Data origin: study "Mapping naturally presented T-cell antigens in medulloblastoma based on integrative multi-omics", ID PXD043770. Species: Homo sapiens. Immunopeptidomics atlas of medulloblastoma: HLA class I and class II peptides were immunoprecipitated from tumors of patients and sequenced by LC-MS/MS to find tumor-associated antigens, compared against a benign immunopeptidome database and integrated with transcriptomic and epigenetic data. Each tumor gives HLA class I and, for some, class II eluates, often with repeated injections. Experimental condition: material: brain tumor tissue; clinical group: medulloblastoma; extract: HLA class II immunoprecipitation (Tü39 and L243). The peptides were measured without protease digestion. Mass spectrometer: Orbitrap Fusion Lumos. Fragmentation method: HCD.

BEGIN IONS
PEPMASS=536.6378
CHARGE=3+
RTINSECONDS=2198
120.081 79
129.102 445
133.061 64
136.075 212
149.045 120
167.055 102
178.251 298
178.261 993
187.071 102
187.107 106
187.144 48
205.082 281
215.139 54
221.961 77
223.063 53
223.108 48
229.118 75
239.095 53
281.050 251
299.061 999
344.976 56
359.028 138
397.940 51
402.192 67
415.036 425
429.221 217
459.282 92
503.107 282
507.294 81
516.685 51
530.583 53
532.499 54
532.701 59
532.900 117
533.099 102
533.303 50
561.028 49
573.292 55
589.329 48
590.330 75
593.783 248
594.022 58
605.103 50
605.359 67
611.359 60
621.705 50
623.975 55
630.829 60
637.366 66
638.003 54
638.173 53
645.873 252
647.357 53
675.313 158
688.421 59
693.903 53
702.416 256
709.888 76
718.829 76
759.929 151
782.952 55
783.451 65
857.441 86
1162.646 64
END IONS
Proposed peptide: KLNAYKTKETLLDA (0.90)
Mods: none | Elemental formula: C72H122N18O23 | Error: -0.9 ppm | Backbone bonds with an ion: 5 of 13 | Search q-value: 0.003 | Measured neutral mass: 1606.892 Da | Order not shown by the fragments: K1-Y5, K6-T10
Ions assigned: 136.075 -> imm. Y, 187.071 -> y2-18, 205.082 -> y2, 589.329 -> b10^2, 590.330 -> b5, 637.366 -> b11-17^2, 645.873 -> b11^2, 693.903 -> b12-17^2, 702.416 -> b12^2, 759.929 -> b13^2